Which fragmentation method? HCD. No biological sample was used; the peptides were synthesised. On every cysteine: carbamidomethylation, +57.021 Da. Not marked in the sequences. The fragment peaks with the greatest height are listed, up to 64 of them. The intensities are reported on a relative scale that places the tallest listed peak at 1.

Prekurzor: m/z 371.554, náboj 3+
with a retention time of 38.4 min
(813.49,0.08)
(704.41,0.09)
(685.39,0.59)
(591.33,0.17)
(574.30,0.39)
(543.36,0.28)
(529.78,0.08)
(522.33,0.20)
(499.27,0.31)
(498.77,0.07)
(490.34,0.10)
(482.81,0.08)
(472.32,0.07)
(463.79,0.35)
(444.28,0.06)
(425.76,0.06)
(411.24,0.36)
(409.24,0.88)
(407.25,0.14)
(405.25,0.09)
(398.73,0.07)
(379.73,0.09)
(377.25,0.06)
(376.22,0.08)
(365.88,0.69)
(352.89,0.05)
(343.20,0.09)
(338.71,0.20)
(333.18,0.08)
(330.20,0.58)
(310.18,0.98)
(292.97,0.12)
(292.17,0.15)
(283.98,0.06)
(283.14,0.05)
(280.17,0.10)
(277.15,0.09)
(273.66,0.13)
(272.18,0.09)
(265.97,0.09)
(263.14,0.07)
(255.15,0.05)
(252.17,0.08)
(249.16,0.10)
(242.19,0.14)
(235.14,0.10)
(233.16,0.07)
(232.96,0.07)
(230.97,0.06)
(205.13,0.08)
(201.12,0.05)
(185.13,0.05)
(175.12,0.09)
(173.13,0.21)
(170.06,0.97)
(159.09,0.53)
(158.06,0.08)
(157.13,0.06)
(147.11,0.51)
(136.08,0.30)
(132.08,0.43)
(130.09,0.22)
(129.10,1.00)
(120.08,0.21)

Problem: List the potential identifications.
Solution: WLKYIVYK [very high]

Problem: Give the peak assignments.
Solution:
147.11: y1+
310.18: y2+
409.24: y3+
205.13: y3++
522.33: y4+
685.39: y5+
343.20: y5++
813.49: y6+
407.25: y6++
463.79: y7++
591.33: b4+
704.41: b5+
129.10: y1-H2O+
130.09: y1-NH3+
292.17: y2-H2O+
398.73: y6-NH3++
411.24: b3-NH3+
574.30: b4-NH3+
272.18: a2+
365.88: p-NH3+++
235.14: internal-VY-CO
242.19: internal-LK
249.16: internal-YI-CO
263.14: internal-VY
277.15: internal-YI
376.22: internal-YIV
405.25: internal-LKY
136.08: immonium Y
159.09: immonium W

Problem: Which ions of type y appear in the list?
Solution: y1, y2, y3, y4, y5, y6 and y7.